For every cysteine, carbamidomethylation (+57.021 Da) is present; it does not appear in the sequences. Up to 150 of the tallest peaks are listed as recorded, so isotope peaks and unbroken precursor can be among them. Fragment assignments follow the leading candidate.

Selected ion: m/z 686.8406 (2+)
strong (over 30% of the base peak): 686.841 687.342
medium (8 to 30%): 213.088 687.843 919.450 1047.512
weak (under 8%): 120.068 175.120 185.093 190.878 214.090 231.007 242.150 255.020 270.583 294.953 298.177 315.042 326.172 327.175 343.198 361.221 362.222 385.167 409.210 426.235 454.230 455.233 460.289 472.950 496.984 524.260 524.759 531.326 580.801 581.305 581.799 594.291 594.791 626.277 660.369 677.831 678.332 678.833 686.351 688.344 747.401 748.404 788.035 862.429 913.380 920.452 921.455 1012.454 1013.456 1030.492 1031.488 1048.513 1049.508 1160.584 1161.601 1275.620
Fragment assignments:
y1 +R	175.120
y3 +SV	361.221
y4 +V	460.289
y5 +A	531.326
y6 +E	660.369
y7 +S	747.401
y8 +D	862.429
y9 +G	919.450
y10 +Q	1047.512
y10²⁺	524.260
y11 +I	1160.584
y11²⁺	580.801
y12 +D	1275.620
b2 +PD	213.088
b3 +I	326.172
b4 +Q	454.230
b6 +GD	626.277
b10	1012.454
y10-NH3	1030.492
a2	185.093
a3	298.177
a4	426.235
prec-H2O²⁺	677.831
prec-NH3²⁺	678.332
prec²⁺	686.841
internal IQ	242.150
b2+i	214.090
b3+i	327.175
y3+i	362.222
b4+i	455.233
y10²⁺+i	524.759
y11²⁺+i	581.305
prec-NH3²⁺+i	678.833
prec²⁺+i	687.342
prec²⁺+2i	687.843
prec²⁺+3i	688.344
y7+i	748.404
y9+i	920.452
y9+2i	921.455
b10+i	1013.456
y10-NH3+i	1031.488
y10+i	1048.513
y10+2i	1049.508
Call: PDIQGDSEAVSVR
ID confidence: secure
Modified residues: none | Intensity explained: 94% | Bond coverage: 11 of 12 | From protein: cAMP-dependent protein kinase inhibitor gamma (PKIG, Q9Y2B9) | Position in protein: 24-36 | Order not fixed by the main ion series: S11-V12

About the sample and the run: This sample is of Homo sapiens origin. Fragmentation = HCD.